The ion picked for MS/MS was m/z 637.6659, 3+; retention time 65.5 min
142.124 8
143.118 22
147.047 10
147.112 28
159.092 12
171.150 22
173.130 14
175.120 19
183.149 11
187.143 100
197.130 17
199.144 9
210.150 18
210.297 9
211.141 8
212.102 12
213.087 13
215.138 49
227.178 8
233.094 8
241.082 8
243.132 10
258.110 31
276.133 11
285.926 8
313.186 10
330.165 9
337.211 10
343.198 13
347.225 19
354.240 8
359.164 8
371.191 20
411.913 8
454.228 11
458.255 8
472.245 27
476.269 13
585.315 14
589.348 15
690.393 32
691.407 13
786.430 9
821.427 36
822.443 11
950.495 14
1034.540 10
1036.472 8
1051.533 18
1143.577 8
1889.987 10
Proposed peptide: TLQEIFQTEMTIESIK
Probability: 99%
Other possibilities: -
Modified residues: none
Matched intensity: 61%
Protein: Tektin-3 (TEKT3, Q9BXF9)
Species: Homo sapiens
Residues whose order the peaks leave open: T1-L2, F6-Q7, S14-I15
Ion assignments: 147.11 [y1]; 187.14 [a2]; 197.13 [b2-H2O]; 215.14 [b2]; 233.09 [MT internal]; 243.13 [EI internal]; 258.11 [QE internal]; 276.13 [FQ internal]; 330.17 [IES internal]; 343.20 [b3]; 347.23 [y3]; 371.19 [LQE internal]; 454.23 [b4-H2O]; 458.26 [y4-H2O]; 472.25 [b4]; 476.27 [y4]; 585.32 [b5]; 589.35 [y5]; 690.39 [y6]; 821.43 [y7]; 950.50 [y8]; 1051.53 [y9]

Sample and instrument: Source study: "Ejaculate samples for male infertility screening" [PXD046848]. The sample was prepared from Homo sapiens. Sample conditions: material: spermatozoa; clinical group: healthy normozoospermic fertile. The digestion used trypsin. Instrument used: Q Exactive HF.